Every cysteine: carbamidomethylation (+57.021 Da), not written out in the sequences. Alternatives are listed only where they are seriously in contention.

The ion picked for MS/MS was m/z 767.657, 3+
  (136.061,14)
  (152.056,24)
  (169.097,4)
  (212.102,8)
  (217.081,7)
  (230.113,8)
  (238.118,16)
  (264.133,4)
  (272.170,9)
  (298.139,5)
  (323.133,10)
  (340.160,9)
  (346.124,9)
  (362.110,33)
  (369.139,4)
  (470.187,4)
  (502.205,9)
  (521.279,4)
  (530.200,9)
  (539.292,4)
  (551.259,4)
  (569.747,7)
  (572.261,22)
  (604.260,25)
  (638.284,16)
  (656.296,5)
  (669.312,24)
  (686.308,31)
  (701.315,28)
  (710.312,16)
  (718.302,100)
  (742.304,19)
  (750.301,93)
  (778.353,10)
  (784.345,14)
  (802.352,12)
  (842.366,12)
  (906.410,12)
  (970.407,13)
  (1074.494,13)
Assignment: VSEEQTQPPS(ph)PAGAGM(ox)STAM(ox)GR (90%)
PTMs: phosphorylation on S10, oxidation on M16 and oxidation on M20
Molecular formula: C88H146N27O39PS2
Explained intensity: 63%
Bond coverage: 6 of 21
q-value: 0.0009
Protein's organism: Homo sapiens
Neutral mass: 2299.949 Da
Identified fragments: {"b2-H2O": 169.097, "b3-H2O": 298.139, "internal-SEE": 346.124, "internal-PPS(ph)": 362.110, "internal-PPS(ph)PA": 530.200, "y5": 551.259, "y12²⁺": 569.747, "y13-H3PO4²⁺": 604.260, "y6": 638.284, "b6-H2O": 656.296, "y15-H3PO4²⁺": 701.315, "y15-CH4SO²⁺": 718.302, "y15²⁺": 750.301, "y8-CH4SO": 778.353, "b7-H2O": 784.345, "b7": 802.352, "y8": 842.366, "y10-CH4SO": 906.410, "y10": 970.407, "y12-CH4SO": 1074.494}

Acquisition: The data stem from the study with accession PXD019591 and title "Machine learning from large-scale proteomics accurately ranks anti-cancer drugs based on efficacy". Sample from Homo sapiens. Recorded for this sample: material: cancer cell line. Protein digestion was performed with trypsin. Run on Q Exactive Plus.